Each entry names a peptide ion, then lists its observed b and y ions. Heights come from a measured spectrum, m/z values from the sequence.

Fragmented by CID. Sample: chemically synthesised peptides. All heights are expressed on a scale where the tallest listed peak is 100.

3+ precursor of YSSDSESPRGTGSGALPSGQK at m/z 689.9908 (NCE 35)
    251.10	7.0 b2
    453.16	4.0 b4
    516.28	14.0 y5
    540.19	2.0 b5
    584.25	2.0 b11++
    629.36	4.0 y6
    656.85	11.0 y14++
    669.24	4.0 b6
    700.40	26.0 y7
    720.31	4.0 b15++
    756.27	3.0 b7
    757.42	4.0 y8
    764.89	17.0 y16++
    776.85	6.0 b16++
    808.41	31.0 y17++
    844.45	2.0 y9
    865.92	17.0 y18++
    901.47	7.0 y10
    909.43	100.0 y19++
    952.95	24.0 y20++

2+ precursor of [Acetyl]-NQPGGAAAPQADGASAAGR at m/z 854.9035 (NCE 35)
    285.12	2.0 b2
    303.18	3.0 y3
    374.21	2.0 y4
    439.19	2.0 b4
    461.25	5.0 y5
    496.22	6.0 b5
    536.26	1.0 y12++
    567.25	19.0 b6
    589.31	4.0 y7
    638.29	30.0 b7
    704.33	9.0 y8
    709.33	29.0 b8
    712.85	91.0 y17++
    775.37	3.0 y9
    776.88	24.0 y18++
    1000.48	100.0 y11
    1005.47	3.0 b11
    1071.52	32.0 y12
    1120.50	1.0 b12
    1142.55	15.0 y13
    1213.59	2.0 y14
    1248.56	4.0 b14
    1270.61	2.0 y15
    1335.59	1.0 b15
    1406.63	1.0 b16
    1424.69	5.0 y17
    1477.67	6.0 b17

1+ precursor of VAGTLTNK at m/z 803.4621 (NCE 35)
    261.16	16.0 y2
    329.18	10.0 b4
    362.20	72.0 y3
    442.27	18.0 b5
    475.29	32.0 y4
    543.31	15.0 b6
    576.34	17.0 y5
    633.36	100.0 y6
    657.36	36.0 b7
    704.39	23.0 y7

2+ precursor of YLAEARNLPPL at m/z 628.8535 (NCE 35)
    229.15	14.0 y2
    277.15	2.0 b2
    326.21	84.0 y3
    466.25	1.0 b8++
    477.23	1.0 b4
    490.78	3.0 y9++
    514.78	17.0 b9++
    548.27	1.0 b5
    563.31	7.0 b10++
    709.44	2.0 y6
    780.47	3.0 y7
    818.42	1.0 b7
    909.52	2.0 y8
    931.50	100.0 b8
    980.55	5.0 y9
    1028.55	2.0 b9

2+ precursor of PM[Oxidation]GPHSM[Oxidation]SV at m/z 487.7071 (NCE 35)
    205.12	12.0 y2
    245.10	20.0 b2
    268.62	3.0 b5++
    288.63	2.0 y5++
    302.12	5.0 b3
    312.13	11.0 b6++
    352.15	13.0 y3
    365.66	3.0 y7++
    385.65	75.0 b7++
    429.17	100.0 b8++
    439.19	47.0 y4
    536.23	89.0 b5
    576.24	7.0 y5
    623.26	14.0 b6
    673.30	4.0 y6
    730.32	38.0 y7
    770.30	15.0 b7
    857.33	2.0 b8
    877.35	7.0 y8

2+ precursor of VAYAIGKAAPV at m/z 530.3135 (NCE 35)
    171.11	2.0 b2
    215.14	53.0 y2
    286.18	3.0 y3
    328.21	2.0 y7++
    334.18	5.0 b3
    357.21	1.0 y4
    405.21	11.0 b4
    423.25	13.0 b9++
    445.26	12.0 y9++
    471.77	6.0 b10++
    480.78	1.0 y10++
    485.31	5.0 y5
    518.30	23.0 b5
    542.33	42.0 y6
    575.32	3.0 b6
    655.41	16.0 y7
    703.41	3.0 b7
    726.45	8.0 y8
    774.45	5.0 b8
    845.49	100.0 b9
    889.51	8.0 y9

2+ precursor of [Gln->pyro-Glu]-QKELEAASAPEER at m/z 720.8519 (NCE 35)
    240.13	7.0 b2
    304.16	19.0 y2
    369.18	10.0 b3
    433.20	1.0 y3
    480.23	14.0 y9++
    482.26	12.0 b4
    530.26	81.0 y4
    569.27	1.0 b11++
    601.29	1.0 y11++
    601.29	46.0 y5
    611.30	15.0 b5
    665.34	2.0 y12++
    682.34	17.0 b6
    688.33	85.0 y6
    753.38	20.0 b7
    759.36	79.0 y7
    830.40	100.0 y8
    840.41	10.0 b8
    911.45	20.0 b9
    959.44	45.0 y9
    1072.53	14.0 y10
    1137.54	9.0 b11
    1201.57	7.0 y11
    1266.58	3.0 b12

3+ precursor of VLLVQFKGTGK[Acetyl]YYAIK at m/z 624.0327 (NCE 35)
    213.16	14.0 b2
    326.24	10.0 b3
    425.31	7.0 b4
    443.28	2.0 b8++
    494.30	2.0 y4
    521.78	1.0 y9++
    553.37	23.0 b5
    585.83	6.0 y10++
    607.37	2.0 b11++
    657.36	3.0 y5
    659.36	12.0 y11++
    700.44	1.0 b6
    723.39	33.0 y12++
    772.93	38.0 y13++
    805.95	1.0 b14++
    827.47	1.0 y6
    829.47	100.0 y14++
    862.49	2.0 b15++
    884.49	2.0 y7
    885.56	9.0 b8
    1042.56	2.0 y9